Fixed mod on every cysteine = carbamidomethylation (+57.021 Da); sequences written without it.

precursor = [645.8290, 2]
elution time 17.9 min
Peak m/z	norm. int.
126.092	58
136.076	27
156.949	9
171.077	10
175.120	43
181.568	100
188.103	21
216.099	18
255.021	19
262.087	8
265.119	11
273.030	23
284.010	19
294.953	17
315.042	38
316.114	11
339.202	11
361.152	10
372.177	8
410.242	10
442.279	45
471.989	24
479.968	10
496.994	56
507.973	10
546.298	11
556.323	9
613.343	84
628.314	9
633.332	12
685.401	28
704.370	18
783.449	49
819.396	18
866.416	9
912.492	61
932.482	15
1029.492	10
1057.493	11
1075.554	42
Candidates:
1) NTYEK(+42.01)GNPK(+42.01)R (90%)
Modified residues: acetylation on K5 and acetylation on K9 | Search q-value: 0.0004 | Protein's organism: Saccharomyces cerevisiae | Measured neutral mass: 1289.643 Da | Order not shown by the fragments: N1-T2, P8-K9
What each peak is: K(ac)-NH3 immonium at 126.092, Y immonium at 136.076, y1 at 175.120, a2 at 188.103, b2 at 216.099, int(TY) at 265.119, b3-H2O at 361.152, y3 at 442.279, y4 at 556.323, y5 at 613.343, y6 at 783.449, y7 at 912.492, y8 at 1075.554

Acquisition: The sample material stems from Saccharomyces cerevisiae. Sample conditions: material: cells; medium: medium lacking leucine and uracil. Proteins were cut into peptides with trypsin. Spectra were recorded on Orbitrap Eclipse using HCD fragmentation.